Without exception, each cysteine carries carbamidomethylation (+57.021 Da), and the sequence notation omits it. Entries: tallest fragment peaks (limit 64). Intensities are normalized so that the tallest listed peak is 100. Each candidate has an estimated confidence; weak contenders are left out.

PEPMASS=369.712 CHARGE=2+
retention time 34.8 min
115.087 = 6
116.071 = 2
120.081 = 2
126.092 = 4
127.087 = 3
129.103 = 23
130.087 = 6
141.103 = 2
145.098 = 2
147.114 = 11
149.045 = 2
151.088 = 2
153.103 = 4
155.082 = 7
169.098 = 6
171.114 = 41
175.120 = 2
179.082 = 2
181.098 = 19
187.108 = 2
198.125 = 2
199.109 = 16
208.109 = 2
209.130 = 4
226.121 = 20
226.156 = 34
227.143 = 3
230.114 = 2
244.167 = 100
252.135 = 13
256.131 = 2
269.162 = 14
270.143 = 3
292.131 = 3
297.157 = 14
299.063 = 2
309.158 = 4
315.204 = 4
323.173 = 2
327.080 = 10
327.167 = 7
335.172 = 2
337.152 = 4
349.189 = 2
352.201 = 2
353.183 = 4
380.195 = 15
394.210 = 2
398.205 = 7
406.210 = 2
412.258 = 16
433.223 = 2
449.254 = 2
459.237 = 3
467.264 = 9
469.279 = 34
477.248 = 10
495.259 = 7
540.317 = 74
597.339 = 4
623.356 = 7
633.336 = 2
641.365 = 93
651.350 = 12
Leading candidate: PTAGPAPK, 99%
PTMs: none | Protein's organism: Homo sapiens | Measured neutral mass: 737.409 Da
Peak annotations:
115.087 = 6 (?)
116.071 = 2 (?)
120.081 = 2 (?)
126.092 = 4 (?)
127.087 = 3 (internal GP-CO)
129.103 = 23 (y1-H2O)
130.087 = 6 (y1-NH3)
141.103 = 2 (internal PA-CO)
145.098 = 2 (?)
147.114 = 11 (y1)
149.045 = 2 (?)
151.088 = 2 (?)
153.103 = 4 (?)
155.082 = 7 (internal GP)
169.098 = 6 (internal PA)
171.114 = 41 (a2)
175.120 = 2 (?)
179.082 = 2 (?)
181.098 = 19 (b2-H2O)
187.108 = 2 (?)
198.125 = 2 (?)
199.109 = 16 (b2)
208.109 = 2 (?)
209.130 = 4 (?)
226.121 = 20 (internal AGP)
226.156 = 34 (y2-H2O)
227.143 = 3 (y2-NH3)
230.114 = 2 (internal TAG)
244.167 = 100 (y2)
252.135 = 13 (b3-H2O)
256.131 = 2 (?)
269.162 = 14 (?)
270.143 = 3 (b3)
292.131 = 3 (?)
297.157 = 14 (internal AGPA)
299.063 = 2 (?)
309.158 = 4 (b4-H2O)
315.204 = 4 (y3)
323.173 = 2 (internal GPAP)
327.080 = 10 (?)
327.167 = 7 (b4)
335.172 = 2 (?)
337.152 = 4 (?)
349.189 = 2 (?)
352.201 = 2 (?)
353.183 = 4 (?)
380.195 = 15 (?)
394.210 = 2 (?)
398.205 = 7 (?)
406.210 = 2 (b5-H2O)
412.258 = 16 (y4)
433.223 = 2 (?)
449.254 = 2 (?)
459.237 = 3 (?)
467.264 = 9 (a6)
469.279 = 34 (y5)
477.248 = 10 (b6-H2O)
495.259 = 7 (b6)
540.317 = 74 (y6)
597.339 = 4 (?)
623.356 = 7 (y7-H2O)
633.336 = 2 (?)
641.365 = 93 (y7)
651.350 = 12 (?)

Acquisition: The origin of the sample is Homo sapiens. Peptide fragmentation: HCD.